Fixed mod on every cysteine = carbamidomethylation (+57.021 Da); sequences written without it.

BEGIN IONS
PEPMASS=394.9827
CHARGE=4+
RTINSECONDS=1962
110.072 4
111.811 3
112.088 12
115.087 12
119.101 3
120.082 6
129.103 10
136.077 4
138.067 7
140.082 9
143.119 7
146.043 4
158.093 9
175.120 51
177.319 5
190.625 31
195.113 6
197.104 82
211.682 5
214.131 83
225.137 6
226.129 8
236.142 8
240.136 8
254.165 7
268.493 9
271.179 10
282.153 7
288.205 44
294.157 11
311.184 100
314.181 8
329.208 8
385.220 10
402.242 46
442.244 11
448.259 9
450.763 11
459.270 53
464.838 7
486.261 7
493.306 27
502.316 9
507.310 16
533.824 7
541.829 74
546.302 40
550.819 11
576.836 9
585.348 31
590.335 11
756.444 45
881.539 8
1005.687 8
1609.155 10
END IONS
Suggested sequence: GRPPSGIRPLSGNIR
P(correct): 99%
Monoisotopic mass: 1575.8958 Da
Precursor mass error: +3.8 ppm
Source protein: Intraflagellar transport protein 74 homolog (IFT74, Q96LB3)
Protein's organism: Homo sapiens
Order not shown by the fragments: G1-R2, G6-R8, P9-L10, G12-N13
Assignments:
immonium R-NH3: 112.088
y1-NH3: 158.093
y1: 175.120
int. PP: 195.113
b2-NH3: 197.104
b2: 214.131
int. RP: 254.165
y2-NH3: 271.179
y2: 288.205
b3-NH3: 294.157
b3: 311.184
y3-NH3: 385.220
y4-NH3: 442.244
y8-NH3++: 448.259
b9-H2O++: 450.763
y4: 459.270
b10-H2O++: 507.310
y10++: 541.829
y5: 546.302
b11-H2O++: 550.819
y11-NH3++: 576.836
y11++: 585.348
y7: 756.444

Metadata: The origin of the sample is Homo sapiens. The peptide ions were fragmented by HCD.